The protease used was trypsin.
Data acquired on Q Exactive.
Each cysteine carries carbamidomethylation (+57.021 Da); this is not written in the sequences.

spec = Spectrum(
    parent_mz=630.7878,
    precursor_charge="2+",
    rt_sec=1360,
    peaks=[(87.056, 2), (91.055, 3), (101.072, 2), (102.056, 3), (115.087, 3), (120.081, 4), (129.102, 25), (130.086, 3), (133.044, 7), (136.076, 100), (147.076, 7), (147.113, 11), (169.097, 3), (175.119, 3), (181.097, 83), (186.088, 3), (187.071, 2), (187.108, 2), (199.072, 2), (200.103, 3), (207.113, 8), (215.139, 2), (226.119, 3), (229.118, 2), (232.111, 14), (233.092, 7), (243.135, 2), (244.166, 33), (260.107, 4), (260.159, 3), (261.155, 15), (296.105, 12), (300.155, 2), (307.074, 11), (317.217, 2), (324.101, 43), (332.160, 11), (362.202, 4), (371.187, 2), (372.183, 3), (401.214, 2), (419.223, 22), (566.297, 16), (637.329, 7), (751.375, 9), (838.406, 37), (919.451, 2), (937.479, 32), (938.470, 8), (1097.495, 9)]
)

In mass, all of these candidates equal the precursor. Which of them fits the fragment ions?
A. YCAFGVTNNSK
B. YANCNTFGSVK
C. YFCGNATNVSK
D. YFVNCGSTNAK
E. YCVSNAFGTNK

Choice E, YCVSNAFGTNK.

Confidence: confident, 99%
Peaks accounted for: y1+ 147.113; y2+ 261.155; y3+ 362.202; y4+ 419.223; y5+ 566.297; y6+ 637.329; y7+ 751.375; y8+ 838.406; y9+ 937.479; y10+ 1097.495; b2+ 324.101; y1-H2O+ 129.102; y1-NH3+ 130.086; y4-H2O+ 401.214; y9-H2O+ 919.451; a2+ 296.105; int VS-H2O 169.097; int NA 186.088; int VS 187.108; int CV-CO 232.111; int CV 260.107; N immonium 87.056; F immonium 120.081; C(cam) immonium 133.044; Y immonium 136.076